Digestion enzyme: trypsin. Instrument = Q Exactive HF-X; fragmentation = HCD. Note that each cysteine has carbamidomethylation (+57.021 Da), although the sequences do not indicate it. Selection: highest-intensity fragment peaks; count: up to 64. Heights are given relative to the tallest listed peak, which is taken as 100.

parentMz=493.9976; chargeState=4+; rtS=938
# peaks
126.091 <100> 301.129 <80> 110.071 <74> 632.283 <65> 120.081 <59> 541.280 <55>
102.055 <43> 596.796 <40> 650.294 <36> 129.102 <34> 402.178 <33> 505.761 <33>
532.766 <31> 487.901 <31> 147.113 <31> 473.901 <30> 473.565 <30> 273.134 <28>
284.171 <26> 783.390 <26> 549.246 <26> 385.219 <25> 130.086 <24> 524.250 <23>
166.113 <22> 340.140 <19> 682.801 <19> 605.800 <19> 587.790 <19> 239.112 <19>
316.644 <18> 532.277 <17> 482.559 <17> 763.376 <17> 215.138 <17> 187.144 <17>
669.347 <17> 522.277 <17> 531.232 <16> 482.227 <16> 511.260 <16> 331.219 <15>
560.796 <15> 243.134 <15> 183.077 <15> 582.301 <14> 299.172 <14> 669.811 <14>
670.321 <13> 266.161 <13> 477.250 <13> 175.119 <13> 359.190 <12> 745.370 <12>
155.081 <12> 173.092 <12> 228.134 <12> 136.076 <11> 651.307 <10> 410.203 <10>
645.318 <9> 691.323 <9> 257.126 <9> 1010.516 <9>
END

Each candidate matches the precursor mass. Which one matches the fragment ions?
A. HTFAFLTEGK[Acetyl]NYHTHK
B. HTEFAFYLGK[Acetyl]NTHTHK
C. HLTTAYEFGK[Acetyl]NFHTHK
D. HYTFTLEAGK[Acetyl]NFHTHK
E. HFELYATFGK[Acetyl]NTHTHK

D, sequence HYTFTLEAGK[Acetyl]NFHTHK.

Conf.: very high
Peak assignments:
  126.091 imm(K(ac)-NH3)
  301.129 b2
  110.071 imm(H)
  632.283 b5-H2O
  120.081 imm(F)
  541.280 y9^2
  102.055 imm(E)
  596.796 y10-H2O^2
  650.294 b5
  129.102 y1-H2O
  402.178 b3
  505.761 y8^2
  532.766 y9-NH3^2
  147.113 y1
  273.134 a2
  284.171 y2
  783.390 y6
  549.246 b4
  385.219 y3
  130.086 y1-NH3
  605.800 y10^2
  239.112 internal-HT
  316.644 b5-H2O^2
  532.277 y9-H2O^2
  763.376 b6
  215.138 internal-TL
  187.144 internal-TL-CO
  669.347 y5
  522.277 y4
  531.232 b4-H2O
  482.227 b8^2
  243.134 internal-LE
  299.172 internal-AGK[Acetyl]
  266.161 y2-H2O
  477.250 y7^2
  745.370 b6-H2O
  228.134 internal-GK[Acetyl]
  136.076 imm(Y)
  1010.516 y8